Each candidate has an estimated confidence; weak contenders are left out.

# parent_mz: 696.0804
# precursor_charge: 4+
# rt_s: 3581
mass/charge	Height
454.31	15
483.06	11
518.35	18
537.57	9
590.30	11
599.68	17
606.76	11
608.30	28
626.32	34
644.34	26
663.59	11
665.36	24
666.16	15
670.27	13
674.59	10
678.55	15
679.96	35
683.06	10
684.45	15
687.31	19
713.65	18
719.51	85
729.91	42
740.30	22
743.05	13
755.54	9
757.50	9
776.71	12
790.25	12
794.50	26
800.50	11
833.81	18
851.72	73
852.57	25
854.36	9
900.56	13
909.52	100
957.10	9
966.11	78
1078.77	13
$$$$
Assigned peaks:
| m/z | ion |
|---|---|
| 740.30 | y6 |
| 518.35 | y9 2+ +SAH |
| 665.36 | y11 2+ +MY |
| 729.91 | y12 2+ +E |
| 794.50 | y13 2+ +E |
| 851.72 | y14 2+ +D |
| 909.52 | y15 2+ +D |
| 606.76 | y15 3+ |
| 966.11 | y16 2+ +L |
| 687.31 | y17 3+ +Q |
| 1078.77 | y18 2+ +P |
| 719.51 | y18 3+ |
| 454.31 | b5 |
| 626.32 | b7 +TA |
| 608.30 | b7-H2O |
ID: APLTATAPQLDDEEMYSAHM[+15.9949]PAHLR (strong, 95%)
Calculated monoisotopic mass: 2780.2898 Da | Bonds covered: 11 of 24 | Protein match: Marginal zone B- and B1-cell-specific protein (MZB1, Q8WU39) | Location: 25-49 | Taxon: Homo sapiens

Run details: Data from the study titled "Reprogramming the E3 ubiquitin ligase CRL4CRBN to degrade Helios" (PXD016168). This sample is of Homo sapiens origin. Sample details: run type: fraction series; strain: Jurkat; material: cells; health: T-cell acute lymphoblastic leukemia cell line; time: 4 hours; tmt channels: vehicle (DMSO) x3, ALV1 1 µM, ALV2 1 µM; fraction: 3. The enzyme used for digestion was trypsin. Setup: Orbitrap Fusion Lumos, CID. Fragment tolerance: 0.5 m/z.